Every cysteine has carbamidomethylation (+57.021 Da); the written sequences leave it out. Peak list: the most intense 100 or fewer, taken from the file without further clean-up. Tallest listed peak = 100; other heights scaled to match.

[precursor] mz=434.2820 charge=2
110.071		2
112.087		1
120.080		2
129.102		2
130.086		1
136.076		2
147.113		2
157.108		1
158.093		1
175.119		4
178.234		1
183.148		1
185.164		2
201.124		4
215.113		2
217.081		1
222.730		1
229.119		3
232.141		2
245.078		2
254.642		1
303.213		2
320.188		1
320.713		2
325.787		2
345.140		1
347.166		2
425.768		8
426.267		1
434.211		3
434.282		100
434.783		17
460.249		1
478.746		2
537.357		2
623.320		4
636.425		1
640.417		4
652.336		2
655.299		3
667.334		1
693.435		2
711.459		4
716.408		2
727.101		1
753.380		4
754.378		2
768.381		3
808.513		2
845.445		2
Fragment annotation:
- 112.087: Imm-R-NH3
- 157.108: y1-H2O
- 158.093: y1-NH3
- 175.119: y1
- 215.113: y2-NH3
- 232.141: y2
- 320.713: y6++
- 425.768: precursor-NH3++
- 426.267: precursor-NH3++ 13C
- 434.282: precursor++
- 434.783: precursor++ 13C
- 537.357: b5
- 636.425: b6
- 640.417: y6
- 693.435: b7
- 711.459: y7
Peptide call: RAPLVVGR
Confidence: 0.98
Next best: none
Modifications: none
Elemental formula: C38H70N14O9
Mass error: +5.1 ppm
Share of listed intensity explained: 69%
Taxon: Mus musculus
Measured neutral mass: 866.549 Da
Order not fixed by the main ion series: P3-V5

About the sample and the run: Sample origin: Mus musculus. Conditions of this sample: strain: MIN6; material: small extracellular vesicles from beta cells. Digestion protease: trypsin. Instrument = Orbitrap Fusion Lumos; fragmentation = HCD.